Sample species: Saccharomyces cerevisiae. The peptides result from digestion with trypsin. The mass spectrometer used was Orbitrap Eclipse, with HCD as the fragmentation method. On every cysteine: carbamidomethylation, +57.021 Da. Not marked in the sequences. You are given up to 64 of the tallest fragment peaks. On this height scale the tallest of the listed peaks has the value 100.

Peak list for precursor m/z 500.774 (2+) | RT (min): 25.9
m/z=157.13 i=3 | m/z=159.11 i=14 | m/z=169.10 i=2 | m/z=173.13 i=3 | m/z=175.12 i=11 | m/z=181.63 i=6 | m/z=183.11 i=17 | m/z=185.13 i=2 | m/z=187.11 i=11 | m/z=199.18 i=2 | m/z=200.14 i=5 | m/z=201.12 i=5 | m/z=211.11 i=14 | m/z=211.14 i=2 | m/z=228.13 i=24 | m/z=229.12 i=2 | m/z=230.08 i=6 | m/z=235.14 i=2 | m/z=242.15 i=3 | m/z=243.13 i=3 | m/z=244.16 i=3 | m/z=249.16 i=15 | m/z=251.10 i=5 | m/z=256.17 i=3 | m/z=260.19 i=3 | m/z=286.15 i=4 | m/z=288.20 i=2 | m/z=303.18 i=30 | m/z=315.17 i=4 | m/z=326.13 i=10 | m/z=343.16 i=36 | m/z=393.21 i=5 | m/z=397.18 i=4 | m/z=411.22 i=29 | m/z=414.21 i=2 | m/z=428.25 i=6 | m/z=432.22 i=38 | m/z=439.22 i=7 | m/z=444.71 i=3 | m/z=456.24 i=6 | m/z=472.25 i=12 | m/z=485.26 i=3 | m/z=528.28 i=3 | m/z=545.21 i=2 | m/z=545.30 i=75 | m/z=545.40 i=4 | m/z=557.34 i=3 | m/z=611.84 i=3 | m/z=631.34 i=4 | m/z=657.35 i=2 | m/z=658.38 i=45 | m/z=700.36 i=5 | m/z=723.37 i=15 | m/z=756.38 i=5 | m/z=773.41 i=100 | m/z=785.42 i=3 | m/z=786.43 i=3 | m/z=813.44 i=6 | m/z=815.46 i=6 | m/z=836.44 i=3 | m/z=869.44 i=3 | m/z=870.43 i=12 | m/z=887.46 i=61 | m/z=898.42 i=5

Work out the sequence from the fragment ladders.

The precursor appears at m/z 500.774 with charge 2+; its neutral mass is 999.533 Da.

y ions, from the C-terminus, starting at water plus a proton (19.018):
y1 175.12: +156.10 = R
y2 303.18: +128.06 = Q
y3 432.22: +129.04 = E
y4 545.30: +113.08 = L/I
y5 658.38: +113.08 = L/I
y6 773.41: +115.03 = D
y7 887.46: +114.05 = N
Beyond the last y ion, up to the whole peptide (MH+): 113.08 = L/I

b series | from N-terminus | start H+ (1.007):
b2 228.13: +227.12 = a mass that would fit A + R, or L/I + N, or Q + V
b3 343.16: +115.03 = D
b4 456.24: +113.08 = L/I

The peptide in the match is LNDLLEQR, at 999.535 Da by calculation. Note that the steps do not separate L from I.

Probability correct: 0.99
Marked peaks:
* 175.12 = y1 +R
* 303.18 = y2 +Q
* 432.22 = y3 +E
* 545.30 = y4 +L
* 658.38 = y5 +L
* 773.41 = y6 +D
* 887.46 = y7 +N
* 228.13 = b2 +LN
* 343.16 = b3 +D
* 456.24 = b4 +L
* 286.15 = y2-NH3
* 414.21 = y3-H2O
* 528.28 = y4-NH3
* 756.38 = y6-NH3
* 869.44 = y7-H2O
* 870.43 = y7-NH3
* 211.11 = b2-NH3
* 326.13 = b3-NH3
* 439.22 = b4-NH3
* 200.14 = a2
* 315.17 = a3
* 428.25 = a4
* 201.12 = DL-CO internal
* 229.12 = DL internal
* 230.08 = ND internal
* 243.13 = LE internal